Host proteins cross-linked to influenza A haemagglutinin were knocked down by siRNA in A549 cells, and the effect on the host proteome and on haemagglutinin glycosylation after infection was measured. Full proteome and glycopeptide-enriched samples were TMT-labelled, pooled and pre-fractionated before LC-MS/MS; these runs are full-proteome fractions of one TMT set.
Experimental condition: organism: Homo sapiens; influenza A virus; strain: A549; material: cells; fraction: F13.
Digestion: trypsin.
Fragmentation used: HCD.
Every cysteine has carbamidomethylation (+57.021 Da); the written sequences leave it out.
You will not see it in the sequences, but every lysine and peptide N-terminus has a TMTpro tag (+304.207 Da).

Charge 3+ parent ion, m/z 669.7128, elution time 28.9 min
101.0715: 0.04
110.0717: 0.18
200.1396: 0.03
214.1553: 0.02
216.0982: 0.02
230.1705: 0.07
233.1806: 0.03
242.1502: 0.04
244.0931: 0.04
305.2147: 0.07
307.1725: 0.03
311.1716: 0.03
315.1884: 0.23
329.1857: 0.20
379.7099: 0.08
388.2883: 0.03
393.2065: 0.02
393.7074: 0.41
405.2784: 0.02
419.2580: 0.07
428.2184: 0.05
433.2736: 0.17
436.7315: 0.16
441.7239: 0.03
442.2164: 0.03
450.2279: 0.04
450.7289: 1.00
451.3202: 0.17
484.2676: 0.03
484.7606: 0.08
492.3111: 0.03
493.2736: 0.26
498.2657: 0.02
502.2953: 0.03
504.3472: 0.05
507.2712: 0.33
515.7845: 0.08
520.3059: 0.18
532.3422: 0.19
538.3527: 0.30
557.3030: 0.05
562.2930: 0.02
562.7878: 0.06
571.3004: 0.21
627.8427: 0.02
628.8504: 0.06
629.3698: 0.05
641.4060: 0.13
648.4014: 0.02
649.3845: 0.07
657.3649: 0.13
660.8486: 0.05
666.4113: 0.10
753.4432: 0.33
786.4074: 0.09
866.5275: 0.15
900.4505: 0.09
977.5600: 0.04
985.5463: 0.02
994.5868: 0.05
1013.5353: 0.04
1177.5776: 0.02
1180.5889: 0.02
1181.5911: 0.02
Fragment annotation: 451.32 y1, 538.35 y2, 666.41 y3, 753.44 y4, 866.53 y5, 994.59 y6, 419.26 b1, 520.31 b2, 657.36 b3, 329.19 b3^2, 786.41 b4, 393.71 b4^2, 900.45 b5, 450.73 b5^2, 1013.54 b6, 507.27 b6^2, 571.30 b7^2, 627.84 b8^2, 648.40 y3-H2O, 649.38 y3-NH3, 977.56 y6-NH3, 502.30 b2-H2O, 441.72 b5-H2O^2, 442.22 b5-NH3^2, 498.27 b6-H2O^2, 562.29 b7-H2O^2, 562.79 b7-NH3^2, 492.31 a2, 629.37 a3, 985.55 a6, 214.16 internal-IQ-CO, 216.10 internal-SQ, 242.15 internal-IQ, 244.09 internal-EN, 101.07 imm. Q, 110.07 imm. H, 305.21 cleaved tag
Candidate sequences:
* NTHENIQLSQSK (very high)
Calculated monoisotopic mass: 2006.1042 Da | Error: +6.2 ppm | Explained intensity: 70% | Cleavages seen: 11 of 11 | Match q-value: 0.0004 | Measured neutral mass: 2006.117 Da